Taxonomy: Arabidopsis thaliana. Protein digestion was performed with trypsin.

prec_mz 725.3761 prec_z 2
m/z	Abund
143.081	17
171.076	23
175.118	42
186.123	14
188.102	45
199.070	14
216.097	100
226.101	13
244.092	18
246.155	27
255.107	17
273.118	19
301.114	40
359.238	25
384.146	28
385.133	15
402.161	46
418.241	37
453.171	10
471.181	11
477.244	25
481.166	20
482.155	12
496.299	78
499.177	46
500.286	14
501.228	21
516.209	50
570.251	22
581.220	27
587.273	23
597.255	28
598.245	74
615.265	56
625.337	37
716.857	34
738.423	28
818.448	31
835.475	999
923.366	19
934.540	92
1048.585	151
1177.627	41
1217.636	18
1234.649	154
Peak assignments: 835.48 y7, 1234.65 y11, 1048.59 y9, 216.10 b2, 934.54 y8, 496.30 y4, 598.25 b6-NH3, 615.27 b6, 402.16 b4, 499.18 b5-NH3, 188.10 a2, 175.12 y1, 1177.63 y10, 301.11 internal GEN, 625.34 y5, 418.24 y7 2+, 716.86 parent-NH3 2+, 818.45 y7-NH3, 597.26 b6-H2O, 738.42 y6, 384.15 b4-H2O, 246.16 y2, 477.24 internal PLEH, 359.24 y3, 587.27 a6, 273.12 b3, 244.09 internal EN, 255.11 b3-H2O, 385.13 b4-NH3, 199.07 b2-NH3
Plausible peptides:
- NTGENVPLEHIAR	high
Modified residues: none
Mass error: +0.3 ppm
Intensity explained: 89%
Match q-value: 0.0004
Precursor neutral mass: 1448.738 Da
Stretches of unproven order: N1-T2